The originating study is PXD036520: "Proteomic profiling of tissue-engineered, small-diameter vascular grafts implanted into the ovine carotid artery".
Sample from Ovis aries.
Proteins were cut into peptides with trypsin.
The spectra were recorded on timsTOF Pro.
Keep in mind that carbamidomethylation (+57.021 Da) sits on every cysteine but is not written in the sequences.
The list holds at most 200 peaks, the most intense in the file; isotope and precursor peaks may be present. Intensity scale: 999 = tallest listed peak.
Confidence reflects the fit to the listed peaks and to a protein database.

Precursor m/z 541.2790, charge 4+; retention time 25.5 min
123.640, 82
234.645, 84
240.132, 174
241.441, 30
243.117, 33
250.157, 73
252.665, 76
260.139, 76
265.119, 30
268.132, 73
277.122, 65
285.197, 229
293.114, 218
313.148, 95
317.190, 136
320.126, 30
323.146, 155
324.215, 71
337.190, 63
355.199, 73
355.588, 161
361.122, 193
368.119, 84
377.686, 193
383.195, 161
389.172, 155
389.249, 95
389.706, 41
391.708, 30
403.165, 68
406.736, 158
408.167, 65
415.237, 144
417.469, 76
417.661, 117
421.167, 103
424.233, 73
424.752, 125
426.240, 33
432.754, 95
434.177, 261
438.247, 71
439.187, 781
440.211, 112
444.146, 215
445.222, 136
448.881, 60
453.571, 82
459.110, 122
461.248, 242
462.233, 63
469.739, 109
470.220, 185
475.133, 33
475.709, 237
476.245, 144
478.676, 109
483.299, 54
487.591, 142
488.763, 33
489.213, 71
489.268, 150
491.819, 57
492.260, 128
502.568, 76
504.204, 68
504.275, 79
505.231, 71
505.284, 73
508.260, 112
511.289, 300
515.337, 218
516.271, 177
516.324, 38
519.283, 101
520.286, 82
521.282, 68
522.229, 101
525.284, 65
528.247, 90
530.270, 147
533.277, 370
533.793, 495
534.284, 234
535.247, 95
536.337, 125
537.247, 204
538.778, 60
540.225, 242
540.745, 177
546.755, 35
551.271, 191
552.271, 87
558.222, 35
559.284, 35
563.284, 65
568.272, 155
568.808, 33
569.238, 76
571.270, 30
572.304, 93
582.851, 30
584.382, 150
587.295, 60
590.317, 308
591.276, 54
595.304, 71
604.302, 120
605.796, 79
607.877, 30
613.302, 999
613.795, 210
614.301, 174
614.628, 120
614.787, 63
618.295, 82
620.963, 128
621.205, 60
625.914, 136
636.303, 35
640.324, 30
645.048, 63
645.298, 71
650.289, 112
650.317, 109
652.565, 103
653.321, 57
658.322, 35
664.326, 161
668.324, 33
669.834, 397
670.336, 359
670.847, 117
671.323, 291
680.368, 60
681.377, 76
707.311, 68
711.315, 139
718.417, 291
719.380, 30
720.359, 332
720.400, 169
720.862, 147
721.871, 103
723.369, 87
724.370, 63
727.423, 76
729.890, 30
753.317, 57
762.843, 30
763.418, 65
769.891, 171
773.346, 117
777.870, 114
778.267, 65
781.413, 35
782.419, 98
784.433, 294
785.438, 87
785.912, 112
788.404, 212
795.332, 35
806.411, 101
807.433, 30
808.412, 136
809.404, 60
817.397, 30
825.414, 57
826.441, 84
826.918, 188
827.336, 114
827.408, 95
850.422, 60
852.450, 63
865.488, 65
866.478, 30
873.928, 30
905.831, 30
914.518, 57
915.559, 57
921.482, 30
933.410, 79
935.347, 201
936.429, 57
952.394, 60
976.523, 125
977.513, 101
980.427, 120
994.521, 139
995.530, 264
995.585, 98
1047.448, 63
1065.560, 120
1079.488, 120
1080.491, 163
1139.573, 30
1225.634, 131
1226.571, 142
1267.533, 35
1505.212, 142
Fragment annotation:
  613.302 y10²⁺
  669.834 y11²⁺
  533.277 y9²⁺
  670.336 y11²⁺+i
  720.359 y12²⁺
  590.317 y5
  511.289 b4
  718.417 y6
  285.197 b2
  551.271 y14³⁺
  1080.491 b9-NH3
  720.862 y12²⁺+i
  994.521 y8
  976.523 y8-H2O
  604.302 y10-H2O²⁺
  1065.560 y9
  777.870 y13²⁺
  519.283 y4
  806.411 b7-H2O
  977.513 y8-NH3
  572.304 y5-H2O
  723.369 b6
  260.139 y4²⁺
  355.199 KPE internal
  424.233 y7-H2O²⁺
  865.488 y7
  337.190 KPE-H2O internal
  462.233 FKAD internal
  724.370 b6+i
  488.763 y8-H2O²⁺
  817.397 y14-H2O²⁺
Possible sequences: {"(carb)-LKPEPDTLCAEFKADEKK": "likely", "LK(carb)PEPDTLCAEFKADEKK": "long shot"}
Precursor neutral mass: 2161.087 Da